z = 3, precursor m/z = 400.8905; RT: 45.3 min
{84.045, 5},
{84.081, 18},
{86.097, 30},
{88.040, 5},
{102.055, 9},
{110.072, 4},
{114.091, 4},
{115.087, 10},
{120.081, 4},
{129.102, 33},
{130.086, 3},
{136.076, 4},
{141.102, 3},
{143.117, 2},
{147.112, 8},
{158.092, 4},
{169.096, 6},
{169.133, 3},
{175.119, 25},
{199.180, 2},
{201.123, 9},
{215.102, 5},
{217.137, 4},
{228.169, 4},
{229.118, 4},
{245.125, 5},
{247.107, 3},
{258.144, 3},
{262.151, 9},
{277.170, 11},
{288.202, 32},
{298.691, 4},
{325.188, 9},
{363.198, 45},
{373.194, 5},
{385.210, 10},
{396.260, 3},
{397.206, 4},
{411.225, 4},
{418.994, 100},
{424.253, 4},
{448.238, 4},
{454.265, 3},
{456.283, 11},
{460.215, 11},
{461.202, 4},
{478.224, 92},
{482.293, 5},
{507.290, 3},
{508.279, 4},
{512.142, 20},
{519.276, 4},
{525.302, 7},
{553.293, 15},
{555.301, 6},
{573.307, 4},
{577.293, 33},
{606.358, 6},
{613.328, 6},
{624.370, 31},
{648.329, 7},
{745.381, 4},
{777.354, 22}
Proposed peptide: VKVEPAVDTSR
Conf.: high
Elemental formula: C51H89N15O18 | Theoretical neutral mass: 1199.6510 Da | Matched intensity: 50% | Backbone bonds with an ion: 8 of 10 | Protein: Filamin-B (FLNB, O75369) | Location: 1220-1230 | Observed mass: 1199.650 Da
Explained peaks: imm E-H2O at 84.045 | imm K-NH3 at 84.081 | imm D at 88.040 | imm E at 102.055 | internal-PA-CO at 141.102 | y1-NH3 at 158.092 | internal-PA at 169.096 | y1 at 175.119 | internal-VE-CO at 201.123 | internal-VD at 215.102 | b2 at 228.169 | internal-VE at 229.118 | y2-NH3 at 245.125 | y2 at 262.151 | b5++ at 277.170 | y3 at 363.198 | y7++ at 373.194 | internal-VEPA at 397.206 | b8-NH3++ at 411.225 | internal-KVEP at 454.265 | b4 at 456.283 | y4-H2O at 460.215 | y4-NH3 at 461.202 | y4 at 478.224 | y5 at 577.293 | b6-H2O at 606.358 | b6 at 624.370 | y6 at 648.329 | y7 at 745.381

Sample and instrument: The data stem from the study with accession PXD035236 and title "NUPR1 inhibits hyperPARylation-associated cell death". Material from Homo sapiens was analysed. Experimental condition: strain: MiaPaCa-2; material: cell lysate immunoprecipitate; genotype: GFP-NUPR1 overexpression; treatment: glucose starvation; time: 24 h; extract: anti-GFP immunoprecipitation (GFP-Trap). The digest was prepared with trypsin. Instrument: Q Exactive Plus; fragmentation: HCD.